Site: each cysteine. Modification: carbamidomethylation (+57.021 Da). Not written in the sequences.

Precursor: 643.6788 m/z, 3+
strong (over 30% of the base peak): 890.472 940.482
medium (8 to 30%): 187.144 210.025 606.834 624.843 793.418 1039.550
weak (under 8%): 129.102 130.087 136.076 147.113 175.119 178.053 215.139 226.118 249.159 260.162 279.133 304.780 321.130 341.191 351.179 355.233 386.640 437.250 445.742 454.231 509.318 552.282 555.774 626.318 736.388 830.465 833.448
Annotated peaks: 940.482 -> b9, 890.472 -> y8, 793.418 -> y7, 1039.550 -> b10, 187.144 -> internal IT-CO, 437.250 -> y3, 552.282 -> y4, 445.742 -> y8(2+), 136.076 -> imm(Y), 509.318 -> b5, 175.119 -> y1, 226.118 -> internal PGA, 215.139 -> internal IT, 454.231 -> internal PGAID
Likeliest peptide: AARPITQSDVPGAIDVYR (confidence 90%)
Modified residues: none; Elemental formula: C84H137N25O27; Theoretical neutral mass: 1928.0116 Da; Error: +1.6 ppm; Intensity explained: 74%; Cleavages seen: 7 of 17; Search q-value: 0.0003; From protein: Uncharacterized protein (CHLRE_12g527650v5, A0A2K3D4K4); Taxon: Chlamydomonas reinhardtii; Measured neutral mass: 1928.015 Da; Residues whose order the peaks leave open: A1-I5, T6-D9, G12-I14, V16-Y17

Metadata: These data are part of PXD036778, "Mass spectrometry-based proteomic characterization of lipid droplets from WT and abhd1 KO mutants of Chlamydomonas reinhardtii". Source species: Chlamydomonas reinhardtii. Conditions of this sample: material: isolated lipid droplets; treatment: nitrogen starvation; genotype: abhd1-2 knockout. Proteins were digested with trypsin. Run on Q Exactive HF.